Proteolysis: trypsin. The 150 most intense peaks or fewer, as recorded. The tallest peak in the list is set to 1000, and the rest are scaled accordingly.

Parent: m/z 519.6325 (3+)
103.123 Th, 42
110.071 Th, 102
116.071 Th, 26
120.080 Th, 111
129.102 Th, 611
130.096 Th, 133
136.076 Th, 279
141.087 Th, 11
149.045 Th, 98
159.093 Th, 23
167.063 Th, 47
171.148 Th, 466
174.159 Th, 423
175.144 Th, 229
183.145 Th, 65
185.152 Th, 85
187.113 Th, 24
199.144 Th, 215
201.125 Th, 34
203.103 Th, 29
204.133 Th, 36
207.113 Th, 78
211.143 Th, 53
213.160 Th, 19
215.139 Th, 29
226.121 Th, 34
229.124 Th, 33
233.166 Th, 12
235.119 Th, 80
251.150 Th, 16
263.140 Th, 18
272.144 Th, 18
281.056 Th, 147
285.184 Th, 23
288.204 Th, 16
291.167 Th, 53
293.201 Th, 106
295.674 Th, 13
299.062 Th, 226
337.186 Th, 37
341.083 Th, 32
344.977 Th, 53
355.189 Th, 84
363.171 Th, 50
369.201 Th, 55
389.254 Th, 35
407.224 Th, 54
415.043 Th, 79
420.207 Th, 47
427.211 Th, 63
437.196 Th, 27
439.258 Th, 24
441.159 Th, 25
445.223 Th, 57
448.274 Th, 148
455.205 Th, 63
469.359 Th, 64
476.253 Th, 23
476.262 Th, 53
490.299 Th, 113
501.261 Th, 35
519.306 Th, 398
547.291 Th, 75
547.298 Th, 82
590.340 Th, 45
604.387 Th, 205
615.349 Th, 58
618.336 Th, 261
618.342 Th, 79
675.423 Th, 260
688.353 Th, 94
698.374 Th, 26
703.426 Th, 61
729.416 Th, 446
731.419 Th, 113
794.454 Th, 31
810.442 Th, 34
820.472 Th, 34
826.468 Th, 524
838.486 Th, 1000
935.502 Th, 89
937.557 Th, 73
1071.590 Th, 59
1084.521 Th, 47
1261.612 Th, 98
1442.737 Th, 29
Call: PQHLAALPPLVESGK
Estimated probability: 0.99
Lower-ranked matches: n/a
Modifications: none
Elemental formula: C71H117N19O20
Calculated mass: 1555.8722 Da
Precursor mass error: +2.2 ppm
Intensity explained: 31%
Backbone bonds with an ion: 9 of 14
Neutral mass: 1555.876 Da
Residues whose order the peaks leave open: P1-Q2, H3-L4, P9-V11, G14-K15
Fragment matches: 110.071 Imm-H, 129.102 y1-H2O, 204.133 y2, 226.121 b2, 291.167 y3, 420.207 y4, 439.258 int. PLVE, 476.262 b4, 501.261 y5-H2O, 519.306 a5, 547.298 b5, 590.340 a6, 618.336 b6, 703.426 a7, 729.416 y7, 731.419 b7, 826.468 y8